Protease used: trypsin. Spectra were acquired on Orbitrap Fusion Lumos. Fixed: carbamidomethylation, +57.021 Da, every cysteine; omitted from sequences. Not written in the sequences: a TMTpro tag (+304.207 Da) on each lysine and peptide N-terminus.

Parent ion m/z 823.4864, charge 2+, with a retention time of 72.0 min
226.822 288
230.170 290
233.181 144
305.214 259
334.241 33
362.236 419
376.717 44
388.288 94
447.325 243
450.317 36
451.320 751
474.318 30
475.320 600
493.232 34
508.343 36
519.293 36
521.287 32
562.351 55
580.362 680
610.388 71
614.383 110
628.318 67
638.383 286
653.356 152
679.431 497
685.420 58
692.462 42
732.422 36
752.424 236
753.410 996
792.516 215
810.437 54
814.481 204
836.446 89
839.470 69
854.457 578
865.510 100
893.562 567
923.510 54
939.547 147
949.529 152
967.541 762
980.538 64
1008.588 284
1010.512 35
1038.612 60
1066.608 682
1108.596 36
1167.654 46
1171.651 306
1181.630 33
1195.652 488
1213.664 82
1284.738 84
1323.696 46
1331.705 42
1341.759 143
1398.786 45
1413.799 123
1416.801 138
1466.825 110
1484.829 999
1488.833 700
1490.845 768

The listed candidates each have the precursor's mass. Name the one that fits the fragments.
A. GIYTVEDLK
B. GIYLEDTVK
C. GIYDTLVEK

C
Matching the b and y ions to the spectrum gives 10 for A, 8 for B and 16 for C.

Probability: 0.99
Peak identities: cleaved tag = 305.214; a1 = 334.241; b1 = 362.236; a2 = 447.325; y1 = 451.320; b2 = 475.320; int IYDT = 493.232; y2-H2O = 562.351; y2 = 580.362; a3 = 610.388; b3 = 638.383; y3 = 679.431; b4 = 753.410; y4 = 792.516; prec-H2O^2+ = 814.481; b5-H2O = 836.446; b5 = 854.457; y5 = 893.562; a6 = 939.547; b6-H2O = 949.529; b6 = 967.541; y6 = 1008.588; a7 = 1038.612; b7 = 1066.608; a8 = 1167.654; y7 = 1171.651; b8 = 1195.652; y8 = 1284.738
Probable co-eluting peptide: YNAVIDQM(ox)LEEGTAYK/3 at m/z 823.76, with y2 = 614.383; b3 = 653.356; y3 = 685.420; b4 = 752.424; b5 = 865.510; b6 = 980.538; b7 = 1108.596